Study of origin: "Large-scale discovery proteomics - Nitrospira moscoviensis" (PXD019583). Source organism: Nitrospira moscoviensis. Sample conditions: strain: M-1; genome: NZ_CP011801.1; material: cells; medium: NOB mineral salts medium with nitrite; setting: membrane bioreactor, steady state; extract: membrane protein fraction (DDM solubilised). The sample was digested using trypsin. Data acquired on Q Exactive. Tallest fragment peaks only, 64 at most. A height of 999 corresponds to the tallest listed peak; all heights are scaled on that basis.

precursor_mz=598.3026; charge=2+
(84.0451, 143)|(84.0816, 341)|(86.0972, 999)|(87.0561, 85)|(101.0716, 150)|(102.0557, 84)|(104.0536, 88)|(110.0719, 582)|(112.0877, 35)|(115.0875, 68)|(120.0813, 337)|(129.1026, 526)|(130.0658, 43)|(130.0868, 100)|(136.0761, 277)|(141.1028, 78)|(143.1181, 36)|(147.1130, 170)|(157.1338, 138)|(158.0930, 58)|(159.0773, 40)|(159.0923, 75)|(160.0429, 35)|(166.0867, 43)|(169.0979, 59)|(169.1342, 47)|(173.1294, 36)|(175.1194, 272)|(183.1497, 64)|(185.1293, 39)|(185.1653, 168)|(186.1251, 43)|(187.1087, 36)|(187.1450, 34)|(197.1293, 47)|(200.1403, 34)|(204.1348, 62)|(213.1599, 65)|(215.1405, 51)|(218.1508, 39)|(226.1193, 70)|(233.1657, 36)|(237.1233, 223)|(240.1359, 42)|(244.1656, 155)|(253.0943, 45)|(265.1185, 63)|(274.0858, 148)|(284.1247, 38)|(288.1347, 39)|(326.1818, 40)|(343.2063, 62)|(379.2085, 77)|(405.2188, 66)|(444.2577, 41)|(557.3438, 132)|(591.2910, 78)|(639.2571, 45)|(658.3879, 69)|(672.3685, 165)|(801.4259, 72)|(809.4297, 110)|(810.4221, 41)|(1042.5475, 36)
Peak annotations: 175.1194: y1 +R | 343.2063: y3 +PA | 444.2577: y4 +T | 557.3438: y5 +L | 672.3685: y6 +D | 809.4297: y7 +H | 405.2188: y7++ | 160.0429: b1 +[+27.9949]-M | 274.0858: b2 +N | 639.2571: b5 +LHD | 158.0930: y1-NH3 | 326.1818: y3-NH3 | 86.0972: imm(L/I) | 87.0561: imm(N) | 104.0536: imm(M) | 110.0719: imm(H) | 112.0877: imm(R-NH3)
Suggested sequence: [+27.9949]-MNLHDLTPAR [85%]
Bond coverage: 8 of 9
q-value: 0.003
Protein: Large ribosomal subunit protein uL15 (rplO, A0A0K2G9M5)
Species: Nitrospira moscoviensis
Measured neutral mass: 1194.591 Da